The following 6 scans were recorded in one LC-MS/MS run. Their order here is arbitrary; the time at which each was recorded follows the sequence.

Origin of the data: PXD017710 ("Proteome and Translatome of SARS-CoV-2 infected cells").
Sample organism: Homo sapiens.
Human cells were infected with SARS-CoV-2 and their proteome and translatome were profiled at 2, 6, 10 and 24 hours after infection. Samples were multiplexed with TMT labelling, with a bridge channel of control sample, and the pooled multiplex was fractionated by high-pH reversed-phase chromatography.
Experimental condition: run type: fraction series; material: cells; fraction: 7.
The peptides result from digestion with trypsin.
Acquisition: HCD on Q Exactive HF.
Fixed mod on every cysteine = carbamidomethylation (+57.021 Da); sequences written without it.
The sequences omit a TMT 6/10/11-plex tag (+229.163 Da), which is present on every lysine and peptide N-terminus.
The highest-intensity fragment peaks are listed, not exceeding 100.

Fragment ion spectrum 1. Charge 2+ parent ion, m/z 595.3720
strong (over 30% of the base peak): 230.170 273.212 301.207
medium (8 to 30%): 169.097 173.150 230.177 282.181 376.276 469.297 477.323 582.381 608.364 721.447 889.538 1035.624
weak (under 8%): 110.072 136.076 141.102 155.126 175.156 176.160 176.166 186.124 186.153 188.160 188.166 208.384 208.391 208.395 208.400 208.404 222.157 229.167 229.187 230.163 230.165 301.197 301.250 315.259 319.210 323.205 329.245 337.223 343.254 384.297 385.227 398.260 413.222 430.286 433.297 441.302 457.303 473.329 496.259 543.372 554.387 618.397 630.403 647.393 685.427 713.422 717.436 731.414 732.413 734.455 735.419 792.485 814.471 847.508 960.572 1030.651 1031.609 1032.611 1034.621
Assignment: APALMTK
Confidence in the match: confident, 99%
Peaks accounted for: 376.276 = y1, 477.323 = y2, 608.364 = y3, 721.447 = y4, 792.485 = y5, 889.538 = y6, 301.207 = b1, 398.260 = b2, 469.297 = b3, 582.381 = b4, 713.422 = b5, 814.471 = b6, 273.212 = a1, 441.302 = a3, 554.387 = a4, 685.427 = a5, 141.102 = int. PA-CO, 169.097 = int. PA, 282.181 = int. PAL, 413.222 = int. PALM, 230.170 = whole tag
RT: 53.3 min

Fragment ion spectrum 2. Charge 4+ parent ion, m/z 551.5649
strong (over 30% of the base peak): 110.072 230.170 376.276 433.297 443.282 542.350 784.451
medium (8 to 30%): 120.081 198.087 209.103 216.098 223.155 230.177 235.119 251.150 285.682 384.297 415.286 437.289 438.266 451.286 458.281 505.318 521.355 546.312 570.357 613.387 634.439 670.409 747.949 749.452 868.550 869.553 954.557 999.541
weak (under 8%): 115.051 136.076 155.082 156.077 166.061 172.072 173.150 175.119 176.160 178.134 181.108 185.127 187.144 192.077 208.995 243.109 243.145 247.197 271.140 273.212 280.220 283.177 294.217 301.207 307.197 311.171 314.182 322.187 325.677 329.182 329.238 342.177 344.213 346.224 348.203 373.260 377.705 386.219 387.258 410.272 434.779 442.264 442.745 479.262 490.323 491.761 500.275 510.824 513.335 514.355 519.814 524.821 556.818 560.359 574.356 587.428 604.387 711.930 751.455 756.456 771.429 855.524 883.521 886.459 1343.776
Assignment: GGVVAGNVAHILDSNHGK
Confidence in the match: confident, 99%
Peaks accounted for: 376.276 = y1, 433.297 = y2, 570.357 = y3, 285.682 = y3++, 771.429 = y5, 386.219 = y5++, 886.459 = y6, 999.541 = y7, 500.275 = y7++, 556.818 = y8++, 344.213 = b2, 443.282 = b3, 542.350 = b4, 613.387 = b5, 670.409 = b6, 784.451 = b7, 883.521 = b8, 954.557 = b9, 546.312 = b10++, 377.705 = y5-NH3++, 491.761 = y7-NH3++, 415.286 = a3, 514.355 = a4, 756.456 = a7, 855.524 = a8, 172.072 = int. GN, 181.108 = int. AH-CO, 209.103 = int. AH, 223.155 = int. HI-CO, 243.109 = int. AGN, 251.150 = int. HI, 271.140 = int. GNV, 322.187 = int. AHI, 342.177 = int. VAGN, 479.262 = int. HILD, 110.072 = immonium H, 230.170 = whole tag
RT: 66.8 min

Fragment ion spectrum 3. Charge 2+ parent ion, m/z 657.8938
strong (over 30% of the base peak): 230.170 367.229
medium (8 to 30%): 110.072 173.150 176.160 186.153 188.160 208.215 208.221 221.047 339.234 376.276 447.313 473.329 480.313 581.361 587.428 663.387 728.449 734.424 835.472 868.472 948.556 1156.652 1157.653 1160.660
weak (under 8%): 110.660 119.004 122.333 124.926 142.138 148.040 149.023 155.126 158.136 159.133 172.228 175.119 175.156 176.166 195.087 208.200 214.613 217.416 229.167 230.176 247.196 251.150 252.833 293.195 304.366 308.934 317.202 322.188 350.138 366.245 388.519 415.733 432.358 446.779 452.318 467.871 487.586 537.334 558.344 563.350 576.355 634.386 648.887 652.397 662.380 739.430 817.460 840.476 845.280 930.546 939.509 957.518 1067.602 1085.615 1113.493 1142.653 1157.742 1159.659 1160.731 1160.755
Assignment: HLTASEAK
Confidence in the match: confident, 99%
Peaks accounted for: 376.276 = y1, 447.313 = y2, 576.355 = y3, 663.387 = y4, 734.424 = y5, 835.472 = y6, 948.556 = y7, 367.229 = b1, 480.313 = b2, 581.361 = b3, 652.397 = b4, 739.430 = b5, 868.472 = b6, 939.509 = b7, 558.344 = y3-H2O, 817.460 = y6-H2O, 930.546 = y7-H2O, 563.350 = b3-H2O, 634.386 = b4-H2O, 339.234 = a1, 452.318 = a2, 840.476 = a6, 648.887 = p-H2O++, 110.072 = immonium H, 230.170 = whole tag
RT: 17.4 min

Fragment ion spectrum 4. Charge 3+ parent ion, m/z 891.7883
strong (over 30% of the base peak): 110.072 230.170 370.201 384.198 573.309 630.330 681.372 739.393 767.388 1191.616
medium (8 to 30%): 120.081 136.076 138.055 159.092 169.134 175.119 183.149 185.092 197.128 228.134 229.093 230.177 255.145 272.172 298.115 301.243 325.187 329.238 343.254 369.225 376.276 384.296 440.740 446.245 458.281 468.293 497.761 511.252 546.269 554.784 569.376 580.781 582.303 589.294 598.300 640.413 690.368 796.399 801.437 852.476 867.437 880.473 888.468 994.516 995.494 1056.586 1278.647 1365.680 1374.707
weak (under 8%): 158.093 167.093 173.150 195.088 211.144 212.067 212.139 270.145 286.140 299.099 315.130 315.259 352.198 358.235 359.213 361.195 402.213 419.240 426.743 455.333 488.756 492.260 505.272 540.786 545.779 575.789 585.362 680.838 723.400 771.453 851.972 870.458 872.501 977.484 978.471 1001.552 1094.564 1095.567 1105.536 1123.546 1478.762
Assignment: LDDGHLNNSLSSPVQADVYFPR
Confidence in the match: confident, 99%
Peaks accounted for: 175.119 = y1, 272.172 = y2, 419.240 = y3, 582.303 = y4, 681.372 = y5, 796.399 = y6, 867.437 = y7, 995.494 = y8, 1094.564 = y9, 1191.616 = y10, 1278.647 = y11, 1365.680 = y12, 1478.762 = y13, 343.254 = b1, 458.281 = b2, 573.309 = b3, 630.330 = b4, 767.388 = b5, 384.198 = b5++, 880.473 = b6, 440.740 = b6++, 994.516 = b7, 497.761 = b7++, 554.784 = b8++, 598.300 = b9++, 158.093 = y1-NH3, 255.145 = y2-NH3, 402.213 = y3-NH3, 978.471 = y8-NH3, 977.484 = b7-NH3, 488.756 = b7-H2O++, 545.779 = b8-H2O++, 546.269 = b8-NH3++, 589.294 = b9-H2O++, 315.259 = a1, 739.393 = a5, 852.476 = a6, 167.093 = int. GH-CO, 169.134 = int. PV-CO, 185.092 = int. SP, 195.088 = int. GH, 197.128 = int. PV, 228.134 = int. LN, 229.093 = int. NN, 286.140 = int. ADV, 315.130 = int. QAD, 325.187 = int. PVQ, 511.252 = int. PVQAD, 110.072 = immonium H, 120.081 = immonium F, 136.076 = immonium Y, 230.170 = whole tag, 1095.567 = y9 isotope
RT: 97.3 min

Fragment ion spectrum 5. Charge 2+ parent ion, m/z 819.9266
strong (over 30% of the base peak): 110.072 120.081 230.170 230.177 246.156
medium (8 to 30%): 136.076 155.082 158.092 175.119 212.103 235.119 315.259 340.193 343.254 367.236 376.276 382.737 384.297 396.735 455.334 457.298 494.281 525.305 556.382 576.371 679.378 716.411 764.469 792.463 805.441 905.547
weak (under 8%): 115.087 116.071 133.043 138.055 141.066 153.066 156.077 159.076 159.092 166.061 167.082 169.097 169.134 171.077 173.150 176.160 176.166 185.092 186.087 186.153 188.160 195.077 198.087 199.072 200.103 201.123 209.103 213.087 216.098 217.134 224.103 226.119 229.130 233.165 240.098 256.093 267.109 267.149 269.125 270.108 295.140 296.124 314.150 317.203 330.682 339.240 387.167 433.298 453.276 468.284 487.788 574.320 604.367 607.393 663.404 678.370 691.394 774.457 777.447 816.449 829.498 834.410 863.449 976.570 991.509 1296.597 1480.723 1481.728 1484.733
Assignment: INFSNPFSAADAR
Confidence in the match: confident, 99%
Peaks accounted for: 175.119 = y1, 246.156 = y2, 834.410 = y8, 1296.597 = y12, 343.254 = b1, 457.298 = b2, 604.367 = b3, 691.394 = b4, 805.441 = b5, 158.092 = y1-NH3, 229.130 = y2-NH3, 315.259 = a1, 576.371 = a3, 663.404 = a4, 777.447 = a5, 120.081 = immonium F, 230.170 = whole tag
RT: 97.6 min

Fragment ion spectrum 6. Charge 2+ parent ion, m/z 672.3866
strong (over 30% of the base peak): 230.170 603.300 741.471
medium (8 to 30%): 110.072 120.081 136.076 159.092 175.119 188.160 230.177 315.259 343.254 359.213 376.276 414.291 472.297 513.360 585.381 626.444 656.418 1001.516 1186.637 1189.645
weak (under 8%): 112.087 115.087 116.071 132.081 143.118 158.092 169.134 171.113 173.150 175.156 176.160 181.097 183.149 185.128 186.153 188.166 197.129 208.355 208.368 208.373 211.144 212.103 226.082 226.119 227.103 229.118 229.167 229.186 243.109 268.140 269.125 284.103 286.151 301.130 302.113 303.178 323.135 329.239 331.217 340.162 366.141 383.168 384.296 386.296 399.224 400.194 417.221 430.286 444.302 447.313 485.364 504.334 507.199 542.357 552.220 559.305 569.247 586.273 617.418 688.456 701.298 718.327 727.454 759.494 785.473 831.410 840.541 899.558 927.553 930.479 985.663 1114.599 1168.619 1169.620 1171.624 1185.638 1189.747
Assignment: LAVLDWNQR
Confidence in the match: confident, 99%
Peaks accounted for: 175.119 = y1, 303.178 = y2, 417.221 = y3, 603.300 = y4, 718.327 = y5, 831.410 = y6, 930.479 = y7, 1001.516 = y8, 343.254 = b1, 414.291 = b2, 513.360 = b3, 626.444 = b4, 741.471 = b5, 927.553 = b6, 158.092 = y1-NH3, 286.151 = y2-NH3, 400.194 = y3-NH3, 586.273 = y4-NH3, 701.298 = y5-NH3, 315.259 = a1, 386.296 = a2, 485.364 = a3, 899.558 = a6, 143.118 = int. AV-CO, 171.113 = int. AV, 229.118 = int. LD, 243.109 = int. NQ, 301.130 = int. WN, 302.113 = int. DW, 399.224 = int. AVLD, 112.087 = immonium R-NH3, 159.092 = immonium W, 230.170 = whole tag
RT: 93.2 min